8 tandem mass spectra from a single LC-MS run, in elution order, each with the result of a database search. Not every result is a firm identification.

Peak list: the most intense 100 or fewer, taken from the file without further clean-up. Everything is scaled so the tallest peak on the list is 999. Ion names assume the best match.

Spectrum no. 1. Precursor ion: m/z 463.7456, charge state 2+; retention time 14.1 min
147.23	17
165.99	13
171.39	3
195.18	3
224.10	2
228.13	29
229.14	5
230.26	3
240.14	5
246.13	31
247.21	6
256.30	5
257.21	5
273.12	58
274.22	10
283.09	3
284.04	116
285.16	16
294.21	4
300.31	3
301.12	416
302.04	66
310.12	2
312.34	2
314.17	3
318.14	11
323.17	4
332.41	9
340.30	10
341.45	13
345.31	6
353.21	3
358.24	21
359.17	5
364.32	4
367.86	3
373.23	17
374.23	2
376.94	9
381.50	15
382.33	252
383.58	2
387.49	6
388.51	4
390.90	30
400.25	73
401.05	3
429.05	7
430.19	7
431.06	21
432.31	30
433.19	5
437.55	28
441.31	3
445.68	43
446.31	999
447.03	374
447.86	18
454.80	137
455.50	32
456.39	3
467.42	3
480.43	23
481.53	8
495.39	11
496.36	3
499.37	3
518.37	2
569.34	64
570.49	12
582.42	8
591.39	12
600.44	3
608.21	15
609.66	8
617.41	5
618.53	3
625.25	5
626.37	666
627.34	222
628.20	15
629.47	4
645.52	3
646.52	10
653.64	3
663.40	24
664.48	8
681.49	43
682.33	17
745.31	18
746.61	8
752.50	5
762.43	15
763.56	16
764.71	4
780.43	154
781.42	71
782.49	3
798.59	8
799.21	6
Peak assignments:
246.13 y2
432.31 y4
569.34 y5
626.37 y6
382.33 y7^2
301.12 b2
358.24 b3
681.49 b6
780.43 b7
228.13 y2-H2O
284.04 b2-NH3
663.40 b6-H2O
273.12 a2
454.80 precursor-H2O^2
359.17 b3 13C
433.19 y4 13C
570.49 y5 13C
627.34 y6 13C
664.48 b6-H2O 13C
682.33 b6 13C
781.42 b7 13C
Sequence: YHGHSVVK (0.99)
Theoretical neutral mass: 925.4770 Da; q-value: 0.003; Residues whose order the peaks leave open: S5-V6

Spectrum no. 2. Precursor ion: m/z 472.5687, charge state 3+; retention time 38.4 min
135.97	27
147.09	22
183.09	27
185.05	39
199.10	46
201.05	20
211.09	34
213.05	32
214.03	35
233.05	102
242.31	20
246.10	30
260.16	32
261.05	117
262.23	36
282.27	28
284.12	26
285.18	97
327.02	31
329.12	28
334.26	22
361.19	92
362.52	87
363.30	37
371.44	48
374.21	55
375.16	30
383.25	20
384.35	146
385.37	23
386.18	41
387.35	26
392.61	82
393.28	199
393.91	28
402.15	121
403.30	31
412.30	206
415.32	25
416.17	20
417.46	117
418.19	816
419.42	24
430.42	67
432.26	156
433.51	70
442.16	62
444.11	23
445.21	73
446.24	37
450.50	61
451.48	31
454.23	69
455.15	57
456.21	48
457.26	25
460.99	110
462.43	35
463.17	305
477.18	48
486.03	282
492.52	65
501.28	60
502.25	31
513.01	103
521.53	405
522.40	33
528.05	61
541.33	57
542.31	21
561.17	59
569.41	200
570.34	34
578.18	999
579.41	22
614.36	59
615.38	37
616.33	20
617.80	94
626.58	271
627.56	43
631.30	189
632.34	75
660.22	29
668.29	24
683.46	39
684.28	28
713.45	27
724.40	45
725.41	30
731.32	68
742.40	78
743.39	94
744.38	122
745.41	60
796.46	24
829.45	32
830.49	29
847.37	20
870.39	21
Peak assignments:
361.19 y3
432.26 y4
285.18 y5^2
393.28 y7^2
486.03 y9^2
521.53 y10^2
418.19 y12^3
261.05 b2
374.21 b3
445.21 b4
631.30 b6
847.37 b8
384.35 y7-H2O^2
617.80 y12-H2O^2
233.05 a2
578.18 y11^2 or b11^2
632.34 b6 13C
Sequence: YPLAADTN[Deamidated]HAVSR (0.90)
Theoretical neutral mass: 1414.6841 Da; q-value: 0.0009; Residues whose order the peaks leave open: A5-D6, T7-N8, V11-R13

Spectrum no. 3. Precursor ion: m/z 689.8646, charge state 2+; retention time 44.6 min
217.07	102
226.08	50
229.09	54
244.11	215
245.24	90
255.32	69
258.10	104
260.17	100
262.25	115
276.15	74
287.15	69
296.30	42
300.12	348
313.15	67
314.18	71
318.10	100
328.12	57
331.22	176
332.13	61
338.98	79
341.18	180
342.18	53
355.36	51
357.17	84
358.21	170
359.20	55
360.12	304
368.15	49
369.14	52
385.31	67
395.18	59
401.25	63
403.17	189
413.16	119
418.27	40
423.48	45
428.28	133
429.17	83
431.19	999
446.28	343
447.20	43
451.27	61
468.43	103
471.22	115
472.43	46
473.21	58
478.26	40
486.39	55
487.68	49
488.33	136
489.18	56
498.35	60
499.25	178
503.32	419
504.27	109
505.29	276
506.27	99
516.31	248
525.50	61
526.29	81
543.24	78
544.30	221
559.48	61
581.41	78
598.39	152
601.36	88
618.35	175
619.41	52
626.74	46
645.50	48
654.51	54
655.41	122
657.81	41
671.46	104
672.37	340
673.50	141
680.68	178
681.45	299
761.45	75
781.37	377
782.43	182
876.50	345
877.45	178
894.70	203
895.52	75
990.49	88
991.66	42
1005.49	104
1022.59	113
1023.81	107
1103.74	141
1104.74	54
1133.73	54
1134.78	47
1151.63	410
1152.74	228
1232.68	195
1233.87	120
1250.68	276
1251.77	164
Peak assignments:
276.15 y2
503.32 y4
618.35 y5
781.37 y6
1022.59 y8
1151.63 y9
1250.68 y10
357.17 b3
598.39 b5
761.45 b6
876.50 b7
990.49 b8
1103.74 b9
1232.68 b10
486.39 y4-NH3
601.36 y5-NH3
1005.49 y8-NH3
581.41 b5-NH3
504.27 y4 13C
619.41 y5 13C
782.43 y6 13C
991.66 b8 13C
1104.74 b9 13C
1152.74 y9 13C
1233.87 b10 13C
1251.77 y10 13C
Sequence: KVEQIYN[Deamidated]NIEK (0.95)
Theoretical neutral mass: 1377.7140 Da; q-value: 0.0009; Residues whose order the peaks leave open: Q4-I5

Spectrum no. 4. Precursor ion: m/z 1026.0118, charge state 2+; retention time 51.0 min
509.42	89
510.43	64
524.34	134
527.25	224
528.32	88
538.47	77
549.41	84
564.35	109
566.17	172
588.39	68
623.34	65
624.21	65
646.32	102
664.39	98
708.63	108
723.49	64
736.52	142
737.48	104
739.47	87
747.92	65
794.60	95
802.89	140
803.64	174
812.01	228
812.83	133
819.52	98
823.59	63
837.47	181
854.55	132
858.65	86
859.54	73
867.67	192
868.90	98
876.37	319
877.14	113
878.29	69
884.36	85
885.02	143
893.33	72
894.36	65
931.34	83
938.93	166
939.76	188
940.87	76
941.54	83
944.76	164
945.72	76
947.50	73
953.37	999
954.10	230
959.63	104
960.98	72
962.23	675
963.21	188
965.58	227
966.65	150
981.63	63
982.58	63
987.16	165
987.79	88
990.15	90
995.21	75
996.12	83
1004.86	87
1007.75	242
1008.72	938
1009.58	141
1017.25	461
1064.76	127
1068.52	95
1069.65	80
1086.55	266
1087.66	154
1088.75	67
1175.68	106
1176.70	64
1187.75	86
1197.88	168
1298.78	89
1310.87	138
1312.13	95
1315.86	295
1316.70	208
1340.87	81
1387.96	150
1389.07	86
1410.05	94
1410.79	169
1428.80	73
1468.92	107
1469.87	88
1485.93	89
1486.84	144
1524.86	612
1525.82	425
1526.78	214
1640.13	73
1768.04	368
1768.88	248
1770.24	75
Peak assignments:
527.25 y4
664.39 y5
876.37 y7
1086.55 y9
1315.86 y11
1428.80 y12
1485.93 y13
812.01 y14^2
566.17 b5
623.34 b6
736.52 b7
837.47 b8
965.58 b9
1175.68 b11
588.39 b11^2
1387.96 b13
1524.86 b14
1768.04 b16
953.37 b17^2
646.32 y5-H2O
1410.79 y12-H2O
819.52 b8-H2O
947.50 b9-H2O
538.47 a5
1017.25 precursor-H2O^2
528.32 y4 13C
966.65 b9 13C
1087.66 y9 13C
1176.70 b11 13C
1316.70 y11 13C
1389.07 b13 13C
1525.82 b14 13C
1768.88 b16 13C
Sequence: VAEEHGITQPILVDNEHK, carrying a sodium ion in place of a proton (+21.982 Da) at an undetermined site (0.90)

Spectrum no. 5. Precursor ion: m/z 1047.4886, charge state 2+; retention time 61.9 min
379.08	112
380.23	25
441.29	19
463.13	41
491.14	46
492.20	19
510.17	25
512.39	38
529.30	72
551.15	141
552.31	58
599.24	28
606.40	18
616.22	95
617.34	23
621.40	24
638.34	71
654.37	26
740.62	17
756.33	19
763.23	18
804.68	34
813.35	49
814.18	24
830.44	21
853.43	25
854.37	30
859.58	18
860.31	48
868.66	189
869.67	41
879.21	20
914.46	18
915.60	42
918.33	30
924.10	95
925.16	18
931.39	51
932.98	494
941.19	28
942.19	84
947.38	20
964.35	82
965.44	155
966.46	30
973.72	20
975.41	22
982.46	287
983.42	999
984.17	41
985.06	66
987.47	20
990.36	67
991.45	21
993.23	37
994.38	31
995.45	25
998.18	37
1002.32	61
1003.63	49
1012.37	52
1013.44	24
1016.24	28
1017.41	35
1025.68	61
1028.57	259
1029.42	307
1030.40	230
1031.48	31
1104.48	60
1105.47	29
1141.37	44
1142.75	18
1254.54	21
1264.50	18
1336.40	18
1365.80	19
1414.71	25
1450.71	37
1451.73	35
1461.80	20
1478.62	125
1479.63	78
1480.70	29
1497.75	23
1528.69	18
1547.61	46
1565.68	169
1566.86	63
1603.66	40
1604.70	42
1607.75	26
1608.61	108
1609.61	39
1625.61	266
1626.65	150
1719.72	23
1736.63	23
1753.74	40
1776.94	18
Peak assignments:
529.30 y5
616.22 y6
830.44 y8
990.36 y9
1141.37 y10
1254.54 y11
1625.61 y14
1753.74 y15
1104.48 b9
1264.50 b10
1478.62 b12
1565.68 b13
599.24 y6-NH3
1608.61 y14-NH3
1736.63 y15-NH3
1547.61 b13-H2O
617.34 y6 13C
991.45 y9 13C
1105.47 b9 13C
1479.63 b12 13C
1566.86 b13 13C
1609.61 y14-NH3 13C
1626.65 y14 13C
Sequence: VIQQPNC[Carbamidomethyl]LEC[Carbamidomethyl]TISPNGNK and a sodium ion in place of a proton (+21.982 Da), position not fixed by the fragments (0.90)

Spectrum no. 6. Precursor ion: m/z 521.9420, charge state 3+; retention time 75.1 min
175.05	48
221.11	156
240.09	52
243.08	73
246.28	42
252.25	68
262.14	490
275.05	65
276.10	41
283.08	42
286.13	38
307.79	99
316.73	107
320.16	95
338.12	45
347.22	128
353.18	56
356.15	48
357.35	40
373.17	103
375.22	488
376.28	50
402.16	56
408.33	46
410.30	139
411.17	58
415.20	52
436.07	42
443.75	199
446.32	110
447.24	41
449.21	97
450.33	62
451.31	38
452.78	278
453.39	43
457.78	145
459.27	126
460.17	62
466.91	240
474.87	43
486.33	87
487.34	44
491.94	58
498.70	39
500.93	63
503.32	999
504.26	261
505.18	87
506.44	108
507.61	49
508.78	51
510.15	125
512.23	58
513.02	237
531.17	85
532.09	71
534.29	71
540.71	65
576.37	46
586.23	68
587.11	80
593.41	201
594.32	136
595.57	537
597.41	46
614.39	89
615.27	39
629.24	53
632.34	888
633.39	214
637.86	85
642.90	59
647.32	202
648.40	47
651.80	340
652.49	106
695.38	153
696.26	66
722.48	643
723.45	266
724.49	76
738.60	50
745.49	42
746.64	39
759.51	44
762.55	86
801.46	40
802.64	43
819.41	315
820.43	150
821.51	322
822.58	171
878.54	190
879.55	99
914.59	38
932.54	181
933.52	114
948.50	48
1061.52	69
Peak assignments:
175.05 y1
262.14 y2
375.22 y3
503.32 y4
632.34 y5
316.73 y5^2
745.49 y6
459.27 y8^2
534.29 b5
647.32 b6
819.41 b8
410.30 b8^2
932.54 b9
466.91 b9^2
1061.52 b10
531.17 b10^2
595.57 b11^2
651.80 b12^2
695.38 b13^2
457.78 b9-H2O^2
376.28 y3 13C
504.26 y4 13C
633.39 y5 13C
648.40 b6 13C
820.43 b8 13C
933.52 b9 13C
Sequence: APHIDIN[Deamidated]GLEQLSR (0.98)
Theoretical neutral mass: 1562.8053 Da; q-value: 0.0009; Residues whose order the peaks leave open: A1-D5, N7-G8

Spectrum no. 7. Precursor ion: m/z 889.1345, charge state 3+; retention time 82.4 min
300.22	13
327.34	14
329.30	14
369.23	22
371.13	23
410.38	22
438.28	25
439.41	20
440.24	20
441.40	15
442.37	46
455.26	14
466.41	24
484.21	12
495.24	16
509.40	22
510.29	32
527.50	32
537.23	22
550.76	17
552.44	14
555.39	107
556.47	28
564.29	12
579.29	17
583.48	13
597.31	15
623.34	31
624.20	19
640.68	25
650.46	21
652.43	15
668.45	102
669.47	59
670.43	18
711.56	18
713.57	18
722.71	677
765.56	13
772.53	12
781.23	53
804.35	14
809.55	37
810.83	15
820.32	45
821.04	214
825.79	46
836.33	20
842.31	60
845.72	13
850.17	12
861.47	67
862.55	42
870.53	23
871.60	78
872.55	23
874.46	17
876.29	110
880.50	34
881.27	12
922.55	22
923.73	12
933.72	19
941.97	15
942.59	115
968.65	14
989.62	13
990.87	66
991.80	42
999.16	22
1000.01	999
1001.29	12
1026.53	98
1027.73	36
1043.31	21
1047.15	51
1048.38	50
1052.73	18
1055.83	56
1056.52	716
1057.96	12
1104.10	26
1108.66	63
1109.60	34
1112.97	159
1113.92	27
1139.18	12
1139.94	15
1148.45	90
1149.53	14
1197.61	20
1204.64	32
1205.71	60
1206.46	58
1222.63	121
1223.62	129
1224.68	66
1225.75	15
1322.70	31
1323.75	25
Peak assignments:
861.47 y8
722.71 y13^2
1056.52 y19^2
1112.97 y20^2
1148.45 y21^2
371.13 b4
442.37 b5
555.39 b6
668.45 b7
1026.53 b10
1222.63 b12
650.46 b7-H2O
880.50 b9-NH3
1204.64 b12-H2O
876.29 y16-H2O^2 or y16-NH3^2
942.59 y17^2 or b18-H2O^2
556.47 b6 13C
669.47 b7 13C
862.55 y8 13C
1027.73 b10 13C
Sequence: AALDALLNN[Deamidated]EPVPTQQKPSIGC[Carbamidomethyl]SIK (0.50); else AALDALLN[Deamidated]NEPVPTQQKPSIGC[Carbamidomethyl]SIK (0.45)

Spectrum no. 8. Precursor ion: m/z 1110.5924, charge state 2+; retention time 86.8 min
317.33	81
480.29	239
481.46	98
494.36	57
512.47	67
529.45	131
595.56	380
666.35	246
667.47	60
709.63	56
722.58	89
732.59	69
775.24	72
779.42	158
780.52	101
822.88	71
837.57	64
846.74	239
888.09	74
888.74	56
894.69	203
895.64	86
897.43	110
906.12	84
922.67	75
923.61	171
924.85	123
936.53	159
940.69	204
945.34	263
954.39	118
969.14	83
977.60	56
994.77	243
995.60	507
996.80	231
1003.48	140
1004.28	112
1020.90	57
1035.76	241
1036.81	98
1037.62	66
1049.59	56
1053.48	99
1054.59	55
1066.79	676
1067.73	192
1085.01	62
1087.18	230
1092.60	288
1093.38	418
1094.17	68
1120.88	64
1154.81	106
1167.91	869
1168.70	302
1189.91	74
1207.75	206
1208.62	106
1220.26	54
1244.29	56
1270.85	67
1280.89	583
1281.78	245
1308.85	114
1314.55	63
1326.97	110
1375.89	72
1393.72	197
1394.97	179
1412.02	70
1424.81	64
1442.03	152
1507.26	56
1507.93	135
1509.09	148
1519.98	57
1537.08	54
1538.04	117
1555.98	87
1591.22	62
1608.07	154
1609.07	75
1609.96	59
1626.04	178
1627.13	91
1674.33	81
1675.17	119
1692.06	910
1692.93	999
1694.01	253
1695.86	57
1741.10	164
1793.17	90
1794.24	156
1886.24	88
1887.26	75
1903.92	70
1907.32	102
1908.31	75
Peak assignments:
317.33 y3
480.29 y4
595.56 y5
666.35 y6
779.42 y7
894.69 y8
995.60 y9
1066.79 y10
1167.91 y11
1280.89 y12
1393.72 y13
1507.93 y14
1692.06 y16
846.74 y16^2
1793.17 y17
897.43 y17^2
1907.32 y18
954.39 y18^2
529.45 b5
940.69 b9
1154.81 b11
1326.97 b13
1442.03 b14
1626.04 b16
1741.10 b17
977.60 y9-H2O
1049.59 y10-NH3
1375.89 y13-H2O
837.57 y16-H2O^2
888.09 y17-H2O^2
945.34 y18-H2O^2
512.47 b5-NH3
922.67 b9-H2O
923.61 b9-NH3
1035.76 b10-H2O
1207.75 b12-H2O
1308.85 b13-H2O
1424.81 b14-NH3
1537.08 b15-H2O
1538.04 b15-NH3
1608.07 b16-H2O
1886.24 b18-H2O
481.46 y4 13C
667.47 y6 13C
780.52 y7 13C
895.64 y8 13C
996.80 y9 13C
1036.81 b10-H2O 13C
1067.73 y10 13C
1208.62 b12-H2O 13C
1281.78 y12 13C
1509.09 y14 13C
1627.13 b16 13C
1692.93 y16 13C
1887.26 b18-H2O 13C
1908.31 y18 13C
Sequence: TLVNTPSNLLTATDLAN[Deamidated]YAVK (0.98)
Theoretical neutral mass: 2219.1685 Da; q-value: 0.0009; Residues whose order the peaks leave open: T1-V3, P6-S7, A19-K21

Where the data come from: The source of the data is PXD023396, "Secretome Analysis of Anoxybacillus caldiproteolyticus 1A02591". Derived from Thermaerobacillus caldiproteolyticus. Experimental condition: strain: 1A02591; material: culture supernatant (secretome); medium: casein medium (0.3% casein, 0.2% yeast extract, artificial seawater, pH 7.5); time: 12 h growth at 55°C; extract: TCA/acetone precipitated proteins, trypsin digest; genome: JAEILW000000000. The peptides come from proteins digested with trypsin. These are CID spectra acquired on LTQ Orbitrap Elite. MS2 resolution: low (0.5 m/z tolerance).